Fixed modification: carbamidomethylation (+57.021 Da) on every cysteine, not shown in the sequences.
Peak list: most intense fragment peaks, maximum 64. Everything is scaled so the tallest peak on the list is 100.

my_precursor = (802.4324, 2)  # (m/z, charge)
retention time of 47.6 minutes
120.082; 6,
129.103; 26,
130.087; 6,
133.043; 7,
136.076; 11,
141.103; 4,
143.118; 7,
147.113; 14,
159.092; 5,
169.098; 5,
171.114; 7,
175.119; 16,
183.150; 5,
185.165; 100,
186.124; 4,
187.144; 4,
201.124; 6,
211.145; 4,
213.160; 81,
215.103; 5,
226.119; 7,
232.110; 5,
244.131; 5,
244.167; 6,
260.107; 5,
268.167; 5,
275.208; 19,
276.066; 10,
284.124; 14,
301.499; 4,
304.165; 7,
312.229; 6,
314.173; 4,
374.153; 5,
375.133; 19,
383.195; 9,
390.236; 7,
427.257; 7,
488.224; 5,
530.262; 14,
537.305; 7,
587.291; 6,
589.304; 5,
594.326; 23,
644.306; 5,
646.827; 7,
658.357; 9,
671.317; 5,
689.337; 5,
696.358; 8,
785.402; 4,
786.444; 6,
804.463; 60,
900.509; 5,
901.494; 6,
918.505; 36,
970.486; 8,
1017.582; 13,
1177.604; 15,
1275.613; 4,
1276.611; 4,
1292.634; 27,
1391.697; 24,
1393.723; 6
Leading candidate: LVVDCVNPLGFDKK
Confidence: confident
Mods: only the fixed ones | Elemental formula: C72H118N18O21S | Explained intensity: 81% | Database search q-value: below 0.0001 | Protein: NADPH-dependent F420 reductase (npdG, A0ABY6I482) | Measured neutral mass: 1602.850 Da | Residues the ladder does not order: L1-V2, P8-L9
Peaks accounted for:
185.165,a2
213.160,b2
804.463,y7
918.505,y8
1292.634,y11
129.103,y1-H2O
1391.697,y12
594.326,y5
275.208,y2
375.133,internal VDC
1177.604,y10
530.262,internal PLGFD
147.113,y1
1017.582,y9
276.066,internal DC
658.357,internal PLGFDK
696.358,y12^2
537.305,y4
133.043,imm(C(cam))
390.236,y3
646.827,y11^2
171.114,internal LG
143.118,internal LG-CO
427.257,b4
786.444,y7-H2O
587.291,b5
312.229,b3
130.087,y1-NH3
120.082,imm(F)
244.131,internal DK
260.107,internal CV
374.153,internal CVN
215.103,internal VD
232.110,internal CV-CO
183.150,internal PL-CO
268.167,internal PLG
589.304,y10^2
1276.611,y11-NH3 isotope
314.173,internal VVD
211.145,internal PL
1275.613,y11-NH3

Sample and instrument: The sample comes from Streptomyces peucetius subsp. caesius. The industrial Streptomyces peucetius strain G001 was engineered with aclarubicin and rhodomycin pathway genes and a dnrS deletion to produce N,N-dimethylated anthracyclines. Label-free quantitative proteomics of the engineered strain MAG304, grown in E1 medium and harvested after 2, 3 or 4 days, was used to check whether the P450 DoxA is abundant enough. The proteins had been digested by trypsin. The instrument was Q Exactive HF, and the fragmentation method was HCD.